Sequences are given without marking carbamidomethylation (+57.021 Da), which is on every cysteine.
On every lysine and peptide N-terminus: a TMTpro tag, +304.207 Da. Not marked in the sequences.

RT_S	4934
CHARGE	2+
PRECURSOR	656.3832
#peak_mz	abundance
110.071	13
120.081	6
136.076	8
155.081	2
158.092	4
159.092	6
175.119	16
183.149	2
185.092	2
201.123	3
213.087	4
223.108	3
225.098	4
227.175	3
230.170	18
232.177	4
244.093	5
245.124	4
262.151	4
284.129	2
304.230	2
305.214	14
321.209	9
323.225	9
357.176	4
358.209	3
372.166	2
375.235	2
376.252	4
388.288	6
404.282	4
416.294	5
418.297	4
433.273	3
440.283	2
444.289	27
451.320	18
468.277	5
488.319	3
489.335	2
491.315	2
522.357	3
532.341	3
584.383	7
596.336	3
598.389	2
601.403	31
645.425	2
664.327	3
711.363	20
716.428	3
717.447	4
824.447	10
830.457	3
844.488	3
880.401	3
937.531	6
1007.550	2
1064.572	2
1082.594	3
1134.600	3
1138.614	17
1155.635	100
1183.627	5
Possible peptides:
  YQDLLISR (99%)
Mods: only the fixed ones | Formula: C53[13C]7H99N13[15N]2O17 | Calculated monoisotopic mass: 1310.7519 Da | Bonds covered: 7 of 7 | Taxon: Mus musculus
What each peak is: 136.076 Imm-Y, 158.092 y1-NH3, 175.119 y1, 245.124 y2-NH3, 262.151 y2, 305.214 intact tag, 357.176 internal QDL, 358.209 y3-NH3, 375.235 y3, 440.283 a1, 468.277 b1, 488.319 y4, 596.336 b2, 601.403 y5, 711.363 b3, 716.428 y6, 824.447 b4, 844.488 y7, 937.531 b5

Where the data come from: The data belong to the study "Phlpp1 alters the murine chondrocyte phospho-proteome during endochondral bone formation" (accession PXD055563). The material is from Mus musculus. Conditions of this sample: material: chondrocytes; extract: total protein (unenriched); fraction: 07. The sample was digested using trypsin. The spectra were recorded on Orbitrap Fusion Lumos.